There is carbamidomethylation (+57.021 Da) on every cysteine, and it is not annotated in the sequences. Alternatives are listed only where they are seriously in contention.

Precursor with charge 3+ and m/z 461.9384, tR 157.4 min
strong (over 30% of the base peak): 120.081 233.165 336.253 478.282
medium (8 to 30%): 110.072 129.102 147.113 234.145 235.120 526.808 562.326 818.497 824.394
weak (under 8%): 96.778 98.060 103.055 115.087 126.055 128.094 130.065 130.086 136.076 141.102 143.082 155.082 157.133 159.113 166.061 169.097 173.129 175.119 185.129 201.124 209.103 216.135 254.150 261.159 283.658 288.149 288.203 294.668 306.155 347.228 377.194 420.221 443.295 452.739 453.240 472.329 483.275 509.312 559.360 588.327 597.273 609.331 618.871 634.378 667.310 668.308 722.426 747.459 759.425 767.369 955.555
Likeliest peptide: FLAPHALSSILSK (very high)
Monoisotopic mass: 1382.7922 Da | Mass error: +0.9 ppm | Share of listed intensity explained: 65% | Order not shown by the fragments: S8-I10
Ions assigned:
| m/z | ion |
|---|---|
| 147.113 | y1 |
| 234.145 | y2 |
| 347.228 | y3 |
| 634.378 | y6 |
| 747.459 | y7 |
| 818.497 | y8 |
| 955.555 | y9 |
| 478.282 | y9²⁺ |
| 526.808 | y10²⁺ |
| 562.326 | y11²⁺ |
| 618.871 | y12²⁺ |
| 261.159 | b2 |
| 283.658 | b5²⁺ |
| 129.102 | y1-H2O |
| 130.086 | y1-NH3 |
| 216.135 | y2-H2O |
| 233.165 | a2 |
| 141.102 | AP-CO internal |
| 157.133 | LA-CO internal |
| 169.097 | AP internal |
| 173.129 | LS-CO internal |
| 185.129 | LA internal |
| 201.124 | LS internal |
| 209.103 | HA internal |
| 235.120 | PH internal |
| 306.155 | APH internal |
| 377.194 | APHA internal |
| 110.072 | imm(H) |
| 120.081 | imm(F) |

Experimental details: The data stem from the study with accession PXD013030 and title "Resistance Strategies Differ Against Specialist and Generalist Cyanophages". Sample conditions: organism: Synechococcus; treatment: cyanophage infection. Digest: trypsin. MS instrument: Q Exactive | fragmentation: HCD.